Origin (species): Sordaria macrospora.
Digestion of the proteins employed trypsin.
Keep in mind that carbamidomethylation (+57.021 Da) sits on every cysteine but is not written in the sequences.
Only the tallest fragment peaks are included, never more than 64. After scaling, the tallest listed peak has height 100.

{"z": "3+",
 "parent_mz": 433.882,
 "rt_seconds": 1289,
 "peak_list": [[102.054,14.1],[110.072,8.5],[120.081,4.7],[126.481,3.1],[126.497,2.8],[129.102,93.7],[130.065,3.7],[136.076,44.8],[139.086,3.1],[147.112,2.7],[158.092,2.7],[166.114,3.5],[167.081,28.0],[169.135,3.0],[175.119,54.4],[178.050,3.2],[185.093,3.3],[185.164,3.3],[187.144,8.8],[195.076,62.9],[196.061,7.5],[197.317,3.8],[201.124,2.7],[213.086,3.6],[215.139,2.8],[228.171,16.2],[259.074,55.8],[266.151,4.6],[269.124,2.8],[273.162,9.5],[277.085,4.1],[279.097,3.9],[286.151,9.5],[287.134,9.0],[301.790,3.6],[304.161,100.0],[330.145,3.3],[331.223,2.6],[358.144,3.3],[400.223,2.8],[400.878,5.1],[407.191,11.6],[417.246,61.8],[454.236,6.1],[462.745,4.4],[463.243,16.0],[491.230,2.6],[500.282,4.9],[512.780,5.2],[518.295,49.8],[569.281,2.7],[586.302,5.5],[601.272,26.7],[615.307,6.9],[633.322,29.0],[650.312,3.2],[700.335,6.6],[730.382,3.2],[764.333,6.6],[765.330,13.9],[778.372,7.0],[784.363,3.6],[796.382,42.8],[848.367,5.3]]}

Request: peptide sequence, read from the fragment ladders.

Charge 3+ and m/z 433.882 put the neutral mass of the precursor at 1298.624 Da.

y ladder, read from the C-terminal end, beginning with water plus a proton (19.018):
y1 175.119: +156.101 = R
y2 304.161: +129.042 = E
y3 417.246: +113.085 = L/I
y4 518.295: +101.049 = T
y5 633.322: +115.027 = D
y6 796.382: +163.060 = Y
Last y -> MH+ (whole peptide): 503.25 = a stretch that the mass alone does not identify

Reading, N- to C-terminus: <gap 503.25>YDTLER (unresolved stretches are given as masses). L is written for L/I.

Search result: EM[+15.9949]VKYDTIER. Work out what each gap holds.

503.25 = EM[+15.9949]VK (calculated 503.241)
Peptide mass: 1298.618 Da (calculated).

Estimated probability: 99%
Explained peaks: 175.119 [y1]; 304.161 [y2]; 417.246 [y3]; 518.295 [y4]; 633.322 [y5]; 796.382 [y6]; 462.745 [y7(2+)]; 277.085 [b2]; 158.092 [y1-NH3]; 286.151 [y2-H2O]; 287.134 [y2-NH3]; 400.223 [y3-NH3]; 500.282 [y4-H2O]; 615.307 [y5-H2O]; 778.372 [y6-H2O]; 454.236 [y7-NH3(2+)]; 213.086 [b2-CH4SO]; 259.074 [b2-H2O]; 358.144 [b3-H2O]; 764.333 [b6-H2O]; 102.054 [a1]; 650.312 [p(2+)]; 187.144 [int. TI-CO]; 215.139 [int. TI]; 228.171 [int. VK]; 279.097 [int. YD]; 407.191 [int. KYD]; 136.076 [imm Y]